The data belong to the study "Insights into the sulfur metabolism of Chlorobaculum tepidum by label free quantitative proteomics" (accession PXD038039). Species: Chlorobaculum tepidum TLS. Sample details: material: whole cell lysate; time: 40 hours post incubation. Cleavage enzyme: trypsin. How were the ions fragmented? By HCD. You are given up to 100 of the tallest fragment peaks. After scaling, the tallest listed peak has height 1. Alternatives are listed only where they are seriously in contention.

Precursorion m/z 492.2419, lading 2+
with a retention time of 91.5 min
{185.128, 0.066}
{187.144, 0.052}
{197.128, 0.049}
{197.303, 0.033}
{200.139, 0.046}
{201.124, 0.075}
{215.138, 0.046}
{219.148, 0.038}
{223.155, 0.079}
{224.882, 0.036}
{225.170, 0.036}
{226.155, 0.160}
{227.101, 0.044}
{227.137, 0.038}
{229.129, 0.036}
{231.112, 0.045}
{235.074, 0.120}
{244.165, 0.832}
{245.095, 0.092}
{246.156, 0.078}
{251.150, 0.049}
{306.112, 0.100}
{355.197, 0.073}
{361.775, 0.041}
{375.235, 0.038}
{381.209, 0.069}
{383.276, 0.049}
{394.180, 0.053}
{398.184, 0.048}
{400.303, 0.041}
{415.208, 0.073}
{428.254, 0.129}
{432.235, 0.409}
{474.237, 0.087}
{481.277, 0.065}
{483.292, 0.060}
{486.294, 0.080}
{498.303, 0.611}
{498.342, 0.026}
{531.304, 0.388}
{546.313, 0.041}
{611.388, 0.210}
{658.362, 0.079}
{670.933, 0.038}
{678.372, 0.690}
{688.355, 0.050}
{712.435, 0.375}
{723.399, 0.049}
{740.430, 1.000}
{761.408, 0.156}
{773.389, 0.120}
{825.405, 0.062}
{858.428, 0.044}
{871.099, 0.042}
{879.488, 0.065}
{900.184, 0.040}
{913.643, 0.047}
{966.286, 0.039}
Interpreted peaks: {"246.16": "y2", "432.24": "y3", "531.30": "y4", "678.37": "y5", "825.41": "y6", "306.11": "b3", "229.13": "y2-NH3", "415.21": "y3-NH3", "761.41": "y6-CH4SO", "394.18": "int M[Oxidation]FV"}
Call: ASM[Oxidation]FVWAR (confidence 0.99)
Mods: oxidation on M3; Molecular formula: C45H66N12O11S; Explained intensity: 27%; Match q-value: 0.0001; Observed mass: 982.469 Da; Residues the ladder does not order: A1-S2, A7-R8
Further peaks fit a co-eluting peptide: RILDIEPK, 2+, precursor 492.30. Ions: y2 244.17, b3 383.28, y4 486.29, b4 498.30, b5 611.39, b6 740.43